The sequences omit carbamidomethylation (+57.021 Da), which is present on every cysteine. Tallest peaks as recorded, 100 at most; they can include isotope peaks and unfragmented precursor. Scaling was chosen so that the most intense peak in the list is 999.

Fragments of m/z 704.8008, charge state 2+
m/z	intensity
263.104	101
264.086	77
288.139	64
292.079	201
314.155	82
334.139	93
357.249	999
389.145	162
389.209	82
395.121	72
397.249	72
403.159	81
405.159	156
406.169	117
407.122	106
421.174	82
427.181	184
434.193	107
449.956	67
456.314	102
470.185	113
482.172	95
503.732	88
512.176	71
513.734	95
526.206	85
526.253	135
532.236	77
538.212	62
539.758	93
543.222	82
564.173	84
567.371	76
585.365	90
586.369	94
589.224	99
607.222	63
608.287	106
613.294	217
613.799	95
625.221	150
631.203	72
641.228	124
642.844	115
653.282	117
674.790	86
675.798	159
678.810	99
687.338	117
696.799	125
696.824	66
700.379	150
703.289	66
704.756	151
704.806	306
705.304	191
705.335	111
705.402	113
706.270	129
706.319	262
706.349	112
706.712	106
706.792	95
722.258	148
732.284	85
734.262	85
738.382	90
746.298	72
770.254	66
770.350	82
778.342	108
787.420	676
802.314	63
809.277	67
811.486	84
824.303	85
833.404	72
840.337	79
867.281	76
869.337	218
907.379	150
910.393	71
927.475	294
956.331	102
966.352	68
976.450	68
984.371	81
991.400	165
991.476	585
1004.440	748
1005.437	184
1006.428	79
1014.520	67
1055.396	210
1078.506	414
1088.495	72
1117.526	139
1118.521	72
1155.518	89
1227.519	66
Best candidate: MCIPEAEVCDGK - 90%
Formula: C56H93N15O21S3
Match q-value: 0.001
Source protein: Low-density lipoprotein receptor-related protein 2-like (LOC116048902, A0A8C9XQ48)
Protein positions: 1270-1281
Neutral mass: 1407.587 Da
Residues the ladder does not order: M1-C2, A6-K12
Ions assigned:
778.34 → y7
907.38 → y8
1004.44 → y9
1117.53 → y10
292.08 → b2
405.16 → b3
264.09 → a2
1005.44 → y9 13C
1118.52 → y10 13C

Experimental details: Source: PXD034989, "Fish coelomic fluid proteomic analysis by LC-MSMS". Protease used: trypsin. MS used: timsTOF Pro.